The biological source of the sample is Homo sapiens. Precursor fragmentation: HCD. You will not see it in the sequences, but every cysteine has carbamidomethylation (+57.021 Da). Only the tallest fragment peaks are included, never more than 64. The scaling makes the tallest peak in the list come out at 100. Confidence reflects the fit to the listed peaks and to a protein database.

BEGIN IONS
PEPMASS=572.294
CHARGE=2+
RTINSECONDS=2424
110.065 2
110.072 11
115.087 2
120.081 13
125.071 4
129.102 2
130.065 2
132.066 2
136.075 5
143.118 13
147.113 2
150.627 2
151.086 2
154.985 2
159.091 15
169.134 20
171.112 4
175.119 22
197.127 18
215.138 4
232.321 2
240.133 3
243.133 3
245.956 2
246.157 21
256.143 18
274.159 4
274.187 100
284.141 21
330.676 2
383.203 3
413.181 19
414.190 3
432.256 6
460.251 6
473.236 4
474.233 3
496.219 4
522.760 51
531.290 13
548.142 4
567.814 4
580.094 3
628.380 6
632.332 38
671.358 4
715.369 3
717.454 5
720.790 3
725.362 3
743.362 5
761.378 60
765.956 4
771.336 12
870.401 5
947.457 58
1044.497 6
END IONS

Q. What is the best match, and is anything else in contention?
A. VPWETAADVR
Reliability: firm

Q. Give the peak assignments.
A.
y(2) 274.187
y(7) 761.378
y(8) 947.457
y(9)++ 522.760
y(6) 632.332
y(1) 175.119
int(PW) 284.141
a(2) 169.134
int(PWE) 413.181
int(PW-CO) 256.143
b(2) 197.127
Imm-W 159.091
y(5) 531.290
y(9) 1044.497
y(4) 460.251
b(8) 870.401
y(7)-H2O 743.362
y(8)++ 474.233
b(3) 383.203

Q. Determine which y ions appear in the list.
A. y1, y2, y4, y5, y6, y7, y8 and y9.

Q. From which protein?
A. Phosphoethanolamine/phosphocholine phosphatase (PHOSPHO1, Q8TCT1), residues 248 to 257.

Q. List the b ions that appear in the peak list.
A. b2, b3 and b8.